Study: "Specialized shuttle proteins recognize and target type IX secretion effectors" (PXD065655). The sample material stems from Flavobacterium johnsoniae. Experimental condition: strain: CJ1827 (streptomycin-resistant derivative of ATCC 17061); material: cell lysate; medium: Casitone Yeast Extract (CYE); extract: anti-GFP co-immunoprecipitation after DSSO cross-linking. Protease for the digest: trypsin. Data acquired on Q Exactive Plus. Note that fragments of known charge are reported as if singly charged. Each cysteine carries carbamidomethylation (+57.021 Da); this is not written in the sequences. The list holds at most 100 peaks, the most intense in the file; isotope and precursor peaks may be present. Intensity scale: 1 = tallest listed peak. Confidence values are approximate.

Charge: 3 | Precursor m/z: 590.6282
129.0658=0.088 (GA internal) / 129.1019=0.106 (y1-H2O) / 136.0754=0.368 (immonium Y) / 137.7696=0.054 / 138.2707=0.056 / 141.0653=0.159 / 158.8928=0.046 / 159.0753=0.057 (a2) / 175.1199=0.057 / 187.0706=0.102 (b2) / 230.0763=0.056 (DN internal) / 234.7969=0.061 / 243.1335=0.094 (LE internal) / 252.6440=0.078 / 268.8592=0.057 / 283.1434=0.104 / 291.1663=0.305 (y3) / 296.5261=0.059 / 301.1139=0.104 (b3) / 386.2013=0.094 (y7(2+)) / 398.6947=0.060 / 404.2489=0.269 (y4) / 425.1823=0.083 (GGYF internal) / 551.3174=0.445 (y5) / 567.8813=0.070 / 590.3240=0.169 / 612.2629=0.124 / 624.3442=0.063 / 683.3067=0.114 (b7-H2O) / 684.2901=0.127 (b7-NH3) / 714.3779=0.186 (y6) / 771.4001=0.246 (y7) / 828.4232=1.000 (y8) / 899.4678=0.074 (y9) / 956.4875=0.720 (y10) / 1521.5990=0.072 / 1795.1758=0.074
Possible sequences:
1. ADNLEASLGAGGYFLGSK - near certain, 99%
PTMs: none | Molecular formula: C78H120N20O27 | Matched intensity: 77% | Bonds covered: 10 of 17 | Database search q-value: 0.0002 | Neutral mass: 1768.863 Da | Residues the ladder does not order: A1-D2, L4-L8, G16-K18